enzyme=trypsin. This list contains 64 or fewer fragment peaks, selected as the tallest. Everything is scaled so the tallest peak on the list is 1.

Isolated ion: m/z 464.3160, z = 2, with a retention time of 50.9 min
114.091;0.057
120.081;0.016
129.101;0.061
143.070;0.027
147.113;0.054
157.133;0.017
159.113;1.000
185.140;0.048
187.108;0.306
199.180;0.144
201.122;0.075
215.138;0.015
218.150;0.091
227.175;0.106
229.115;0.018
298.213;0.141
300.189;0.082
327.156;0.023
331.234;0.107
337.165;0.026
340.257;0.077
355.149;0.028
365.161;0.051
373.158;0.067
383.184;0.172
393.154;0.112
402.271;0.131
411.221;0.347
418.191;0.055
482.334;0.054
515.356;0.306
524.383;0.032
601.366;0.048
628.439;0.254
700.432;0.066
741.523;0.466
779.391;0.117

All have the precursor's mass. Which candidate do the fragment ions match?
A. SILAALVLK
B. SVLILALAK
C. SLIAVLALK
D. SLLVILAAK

Final answer: B, SVLILALAK. How many b and y ions does each candidate match? 2 for A, 9 for B, 3 for C and 5 for D.

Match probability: 0.99
Peak identities: {"a2": 159.113, "y7": 741.523, "y5": 515.356, "b2": 187.108, "y6": 628.439, "internal-LI-CO": 199.180, "internal-ILA": 298.213, "y4": 402.271, "y3": 331.234, "internal-LI": 227.175, "y2": 218.150, "b3": 300.189, "internal-LIL": 340.257, "y2-NH3": 201.122, "y1-H2O": 129.101, "y1": 147.113}